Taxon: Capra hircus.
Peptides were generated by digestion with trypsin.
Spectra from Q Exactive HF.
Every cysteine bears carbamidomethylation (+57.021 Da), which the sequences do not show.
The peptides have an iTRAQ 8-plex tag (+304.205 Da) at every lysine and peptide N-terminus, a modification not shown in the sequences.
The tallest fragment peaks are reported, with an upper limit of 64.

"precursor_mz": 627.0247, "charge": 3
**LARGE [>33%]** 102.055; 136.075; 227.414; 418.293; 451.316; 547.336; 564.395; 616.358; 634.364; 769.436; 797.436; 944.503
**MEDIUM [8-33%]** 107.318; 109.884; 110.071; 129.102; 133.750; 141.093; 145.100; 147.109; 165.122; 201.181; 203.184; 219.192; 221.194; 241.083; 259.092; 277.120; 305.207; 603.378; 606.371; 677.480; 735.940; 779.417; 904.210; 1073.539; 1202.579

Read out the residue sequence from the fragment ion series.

The precursor appears at m/z 627.0247 with charge 3+; its neutral mass is 1878.052 Da.

Series: y; read from: C-terminus; start: water plus a proton (19.018):
y1 451.316: +432.298 = K(+304.21)
y2 564.395: +113.079 = L/I
y3 677.480: +113.085 = L/I
Intact peptide (MH+) less the final y ion: 1201.58 = a gap of unknown composition

For the b series, read from the N-terminus and start from a proton (1.007):
b1 418.293: +417.286 = L/I with the terminal +304.21
b2 547.336: +129.043 = E
b3 634.364: +87.028 = S
b4 797.436: +163.072 = Y
b5 944.503: +147.067 = F
b6 1073.539: +129.036 = E
b7 1202.579: +129.040 = E
Gap between the last b ion and the whole peptide (MH+, less water): 658.47 = a gap of unknown composition

The match is the peptide LESYFEELLK. Its calculated mass is 1878.060 Da. Caveat: nothing in these steps tells L from I.

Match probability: 99%
Marked peaks: imm E = 102.06, imm Y = 136.08, EE internal = 259.09, b1 = 418.29, y1 = 451.32, b2 = 547.34, y2 = 564.40, a3 = 606.37, b3-H2O = 616.36, b3 = 634.36, y3 = 677.48, a4 = 769.44, b4-H2O = 779.42, b4 = 797.44, b5 = 944.50, b6 = 1073.54, b7 = 1202.58